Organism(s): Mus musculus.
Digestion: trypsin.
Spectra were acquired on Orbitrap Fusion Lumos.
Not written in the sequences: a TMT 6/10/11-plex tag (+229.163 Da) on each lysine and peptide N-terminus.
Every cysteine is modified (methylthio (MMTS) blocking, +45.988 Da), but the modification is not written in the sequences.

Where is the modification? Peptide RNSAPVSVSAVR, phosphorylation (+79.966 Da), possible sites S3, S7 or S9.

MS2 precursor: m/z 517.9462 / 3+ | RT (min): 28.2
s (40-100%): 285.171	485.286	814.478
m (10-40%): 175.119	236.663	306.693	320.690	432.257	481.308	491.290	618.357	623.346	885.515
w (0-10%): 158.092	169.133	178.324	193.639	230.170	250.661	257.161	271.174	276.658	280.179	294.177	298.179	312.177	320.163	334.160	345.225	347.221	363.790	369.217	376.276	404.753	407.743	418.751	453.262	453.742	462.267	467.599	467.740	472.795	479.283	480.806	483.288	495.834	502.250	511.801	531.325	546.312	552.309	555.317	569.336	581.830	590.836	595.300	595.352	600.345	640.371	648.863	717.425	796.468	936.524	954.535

Position of the modification: S3. Written out: RNS[Phospho]APVSVSAVR. It is S3, and not S7, that fits y6 at 618.357, y8 at 814.478 and y9 at 885.515. The ions y6 at 618.357, y8 at 814.478 and y9 at 885.515 fit S3 and not S9.

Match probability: 99%
Marked peaks: y1 +R 175.12; y3 +AV 345.23; y4 +S 432.26; y5 +V 531.33; y6 +S 618.36; y7 +V 717.43; y8 +P 814.48; y8²⁺ 407.74; y9 +A 885.52; b1²⁺ +R 193.64; b2²⁺ +N 250.66; b3²⁺ +S[Phospho] 334.16; b6²⁺ +APV 467.74; y1-NH3 158.09; y2-NH3 257.16; y6-H2O 600.35; y8-H2O 796.47; y10-H3PO4 954.54; b2-NH3 483.29; b3-H3PO4 569.34; b3-H3PO4²⁺ 285.17; b4-H3PO4 640.37; b4-H3PO4²⁺ 320.69; b5-H3PO4²⁺ 369.22; b6-H3PO4²⁺ 418.75; b7-H3PO4²⁺ 462.27; b7-H2O²⁺ 502.25; b8-H3PO4²⁺ 511.80; b9-H3PO4²⁺ 555.32; b9-H2O²⁺ 595.30; b10-H3PO4²⁺ 590.84; p-H3PO4³⁺ 485.29; intact tag 230.17